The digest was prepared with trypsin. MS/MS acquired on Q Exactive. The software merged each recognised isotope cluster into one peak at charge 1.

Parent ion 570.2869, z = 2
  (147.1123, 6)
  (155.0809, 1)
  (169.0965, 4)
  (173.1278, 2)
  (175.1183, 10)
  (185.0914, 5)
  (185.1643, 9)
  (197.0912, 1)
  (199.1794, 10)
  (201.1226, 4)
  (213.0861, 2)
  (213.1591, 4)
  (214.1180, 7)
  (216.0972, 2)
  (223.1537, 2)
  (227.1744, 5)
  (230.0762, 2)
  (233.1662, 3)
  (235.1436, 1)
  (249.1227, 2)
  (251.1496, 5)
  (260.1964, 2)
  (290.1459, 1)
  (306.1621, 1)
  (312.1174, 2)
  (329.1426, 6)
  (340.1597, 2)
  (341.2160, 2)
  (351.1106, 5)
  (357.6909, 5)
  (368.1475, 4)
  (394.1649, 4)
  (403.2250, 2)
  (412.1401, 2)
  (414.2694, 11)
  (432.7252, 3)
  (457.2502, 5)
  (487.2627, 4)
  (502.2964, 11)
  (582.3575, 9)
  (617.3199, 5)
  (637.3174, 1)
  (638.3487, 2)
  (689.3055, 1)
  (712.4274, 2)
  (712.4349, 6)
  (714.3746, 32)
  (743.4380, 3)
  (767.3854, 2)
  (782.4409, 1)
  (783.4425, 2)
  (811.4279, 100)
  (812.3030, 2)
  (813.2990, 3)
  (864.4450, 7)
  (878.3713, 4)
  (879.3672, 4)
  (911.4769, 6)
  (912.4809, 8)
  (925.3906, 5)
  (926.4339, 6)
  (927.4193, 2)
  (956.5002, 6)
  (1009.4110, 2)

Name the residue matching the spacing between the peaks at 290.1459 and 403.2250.
The distance between the peaks is 113.0791, which fits the residue mass of leucine or isoleucine (L/I), 113.0841.

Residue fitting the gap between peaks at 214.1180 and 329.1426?
The spacing of 115.0246 matches aspartate (D), whose residue mass is 115.0269.

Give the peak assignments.
| m/z | ion |
|---|---|
| 175.12 | y1 |
| 290.15 | y2 |
| 403.23 | y3 |
| 502.30 | y4 |
| 617.32 | y5 |
| 714.37 | y6 |
| 357.69 | y6^2+ |
| 811.43 | y7 |
| 214.12 | b2 |
| 329.14 | b3 |
| 197.09 | b2-17 |
| 312.12 | b3-17 |
| 185.09 | int DP-28 |
| 185.16 | int VL-28 |
| 213.09 | int DP |
| 213.16 | int VL |
| 230.08 | int ND |
| 637.32 | int PPDVLD |

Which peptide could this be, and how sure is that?
VNDPPDVLDR (0.99)

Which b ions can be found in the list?
b2 and b3.

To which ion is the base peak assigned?
The ion y7 accounts for m/z 811.4279: the last 7 residues (PPDVLDR), charge 1+.

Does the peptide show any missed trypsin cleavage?
No site was missed.

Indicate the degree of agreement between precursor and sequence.
-2.3 ppm, based on a calculated m/z of 570.2882.